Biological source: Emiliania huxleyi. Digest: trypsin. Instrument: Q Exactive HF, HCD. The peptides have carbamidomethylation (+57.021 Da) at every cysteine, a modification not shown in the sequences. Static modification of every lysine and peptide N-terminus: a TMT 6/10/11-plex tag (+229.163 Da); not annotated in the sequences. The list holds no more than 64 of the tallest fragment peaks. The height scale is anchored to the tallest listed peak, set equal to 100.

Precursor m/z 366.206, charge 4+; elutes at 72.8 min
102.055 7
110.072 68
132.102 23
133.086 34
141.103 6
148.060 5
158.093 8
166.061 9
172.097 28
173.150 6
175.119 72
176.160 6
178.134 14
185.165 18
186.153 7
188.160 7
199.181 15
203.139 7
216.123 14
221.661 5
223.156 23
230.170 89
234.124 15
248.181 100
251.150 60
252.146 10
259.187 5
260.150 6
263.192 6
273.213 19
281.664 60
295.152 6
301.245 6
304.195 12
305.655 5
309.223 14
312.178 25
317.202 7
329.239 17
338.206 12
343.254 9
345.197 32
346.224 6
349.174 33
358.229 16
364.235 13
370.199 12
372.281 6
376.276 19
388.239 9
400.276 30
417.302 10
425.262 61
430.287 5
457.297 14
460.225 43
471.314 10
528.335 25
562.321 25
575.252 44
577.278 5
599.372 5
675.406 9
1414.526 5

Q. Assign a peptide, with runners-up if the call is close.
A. {"DN(+0.98)DVILHLHR": 0.99}

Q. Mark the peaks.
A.
y1 +R 175.12
y2 +H 312.18
y3 +L 425.26
y4 +H 562.32
y4^2 281.66
y5 +L 675.41
y5^2 338.21
b1 +D 345.20
b2 +N(+0.98) 460.23
b3 +D 575.25
y1-17 158.09
y2-17 295.15
a1 317.20
int. ILH 364.24
H immonium 110.07
cleaved tag 230.17